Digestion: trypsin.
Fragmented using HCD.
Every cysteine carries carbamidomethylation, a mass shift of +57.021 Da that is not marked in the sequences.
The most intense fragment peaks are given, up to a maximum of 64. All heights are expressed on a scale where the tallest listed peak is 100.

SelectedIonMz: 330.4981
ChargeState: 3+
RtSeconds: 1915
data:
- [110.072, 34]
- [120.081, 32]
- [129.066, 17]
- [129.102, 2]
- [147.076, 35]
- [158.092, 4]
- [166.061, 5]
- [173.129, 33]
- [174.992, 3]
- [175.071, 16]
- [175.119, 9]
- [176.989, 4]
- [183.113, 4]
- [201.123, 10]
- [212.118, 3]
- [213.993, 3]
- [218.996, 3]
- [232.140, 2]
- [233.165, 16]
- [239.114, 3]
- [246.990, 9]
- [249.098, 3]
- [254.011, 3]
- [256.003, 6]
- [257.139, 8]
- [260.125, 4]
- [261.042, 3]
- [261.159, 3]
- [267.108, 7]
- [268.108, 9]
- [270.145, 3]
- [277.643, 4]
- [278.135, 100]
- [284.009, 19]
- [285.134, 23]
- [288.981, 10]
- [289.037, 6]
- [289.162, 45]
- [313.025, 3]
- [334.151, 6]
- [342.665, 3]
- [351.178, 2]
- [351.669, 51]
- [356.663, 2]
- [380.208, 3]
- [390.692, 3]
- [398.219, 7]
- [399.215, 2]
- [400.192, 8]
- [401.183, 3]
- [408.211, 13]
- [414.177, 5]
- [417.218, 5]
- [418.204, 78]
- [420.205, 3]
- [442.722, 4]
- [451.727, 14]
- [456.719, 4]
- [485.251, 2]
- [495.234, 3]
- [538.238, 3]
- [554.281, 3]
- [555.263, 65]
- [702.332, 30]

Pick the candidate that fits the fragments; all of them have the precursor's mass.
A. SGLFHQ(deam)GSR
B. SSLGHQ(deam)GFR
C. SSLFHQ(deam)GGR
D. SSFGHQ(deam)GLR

SSLFHQ(deam)GGR (C). Matched b and y ions stand at 2 for A, 6 for B, 11 for C and 4 for D.

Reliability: 0.99
What each peak is: y1+ = 175.119, y2+ = 232.140, y3+ = 289.162, y4+ = 418.204, y5+ = 555.263, y5++ = 278.135, y6+ = 702.332, y6++ = 351.669, y7++ = 408.211, y8++ = 451.727, b2+ = 175.071, y1-NH3+ = 158.092, y4-H2O+ = 400.192, y5-NH3+ = 538.238, y8-H2O++ = 442.722, b3-H2O+ = 270.145, b5-H2O++ = 277.643, a2+ = 147.076, internal-SL-CO = 173.129, internal-SL-H2O = 183.113, internal-SL = 201.123, internal-LF-CO = 233.165, internal-HQ(deam)-CO = 239.114, internal-FH-CO = 257.139, internal-LF = 261.159, internal-HQ(deam) = 267.108, internal-FH = 285.134, internal-LFH = 398.219, internal-FHQ(deam) = 414.177, internal-SLFH = 485.251, imm H = 110.072, imm F = 120.081